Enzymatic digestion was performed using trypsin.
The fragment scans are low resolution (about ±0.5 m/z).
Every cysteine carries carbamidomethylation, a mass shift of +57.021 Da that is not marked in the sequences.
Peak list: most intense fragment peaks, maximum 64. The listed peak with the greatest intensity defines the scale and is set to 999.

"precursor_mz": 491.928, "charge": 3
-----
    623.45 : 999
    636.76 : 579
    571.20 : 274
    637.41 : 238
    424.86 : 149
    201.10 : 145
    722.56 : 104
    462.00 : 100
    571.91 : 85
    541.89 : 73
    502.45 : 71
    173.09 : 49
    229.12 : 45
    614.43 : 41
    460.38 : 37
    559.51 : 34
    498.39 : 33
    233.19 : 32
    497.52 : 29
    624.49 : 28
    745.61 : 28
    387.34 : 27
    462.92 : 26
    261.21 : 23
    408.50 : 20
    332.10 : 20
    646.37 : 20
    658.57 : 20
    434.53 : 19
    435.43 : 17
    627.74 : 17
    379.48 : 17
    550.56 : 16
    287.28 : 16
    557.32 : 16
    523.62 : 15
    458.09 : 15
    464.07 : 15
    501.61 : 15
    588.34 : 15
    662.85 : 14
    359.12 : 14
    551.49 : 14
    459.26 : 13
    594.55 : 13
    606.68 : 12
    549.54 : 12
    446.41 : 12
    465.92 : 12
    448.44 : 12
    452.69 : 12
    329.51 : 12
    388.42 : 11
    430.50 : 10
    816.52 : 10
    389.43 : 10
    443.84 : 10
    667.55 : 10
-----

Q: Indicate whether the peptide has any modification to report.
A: No, none.

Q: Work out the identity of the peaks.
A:
387.34  y3 +LVR
502.45  y4 +D
745.61  y7 +SGV
498.39  y9²⁺ +HI
541.89  y10²⁺ +S
623.45  y11²⁺ +Y
229.12  b2 +DI
614.43  y11-H2O²⁺
201.10  a2

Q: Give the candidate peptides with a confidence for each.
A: DIYSHISGVDLVR
Estimated probability: 99%

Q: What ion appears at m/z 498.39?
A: For m/z 498.39, the assignment is y9²⁺: the last 9 residues (HISGVDLVR), charge 2+.

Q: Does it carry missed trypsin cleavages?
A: Missed sites: 0.